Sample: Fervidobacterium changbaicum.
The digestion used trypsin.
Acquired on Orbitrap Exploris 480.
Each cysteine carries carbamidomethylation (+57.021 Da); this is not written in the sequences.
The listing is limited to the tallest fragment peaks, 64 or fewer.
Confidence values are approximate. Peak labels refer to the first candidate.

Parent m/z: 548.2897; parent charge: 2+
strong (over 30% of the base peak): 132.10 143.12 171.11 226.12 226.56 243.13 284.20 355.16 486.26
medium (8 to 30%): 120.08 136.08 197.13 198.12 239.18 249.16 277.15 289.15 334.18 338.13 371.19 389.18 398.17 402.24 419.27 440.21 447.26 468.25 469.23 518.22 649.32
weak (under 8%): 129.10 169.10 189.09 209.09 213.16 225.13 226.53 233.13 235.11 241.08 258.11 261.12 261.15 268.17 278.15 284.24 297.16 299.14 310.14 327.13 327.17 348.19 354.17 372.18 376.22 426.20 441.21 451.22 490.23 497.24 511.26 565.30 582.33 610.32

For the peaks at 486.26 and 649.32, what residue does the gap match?
Subtraction gives 163.06, which matches the residue mass of tyrosine (Y) (163.06).

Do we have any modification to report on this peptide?
No reportable modification.

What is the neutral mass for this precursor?
1094.565 Da, found by subtracting 1.00728 from the m/z and multiplying the difference by 2.

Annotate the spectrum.
132.10 y1 +L | 486.26 y4 +PQE | 649.32 y5 +Y | 171.11 b2 +AV | 284.20 b3 +L | 447.26 b4 +Y | 610.32 b5 +Y | 243.13 y2-H2O | 371.19 y3-H2O | 372.18 y3-NH3 | 468.25 y4-H2O | 469.23 y4-NH3 | 143.12 a2 | 419.27 a4 | 582.33 a5 | 198.12 internal PQ-CO | 213.16 internal VL | 226.12 internal PQ | 233.13 internal YP-CO | 249.16 internal LY-CO | 258.11 internal QE | 261.12 internal YP | 277.15 internal LY | 355.16 internal PQE | 376.22 internal VLY | 389.18 internal YPQ | 440.21 internal LYY | 136.08 Imm-Y

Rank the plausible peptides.
AVLYYPQEL (0.98)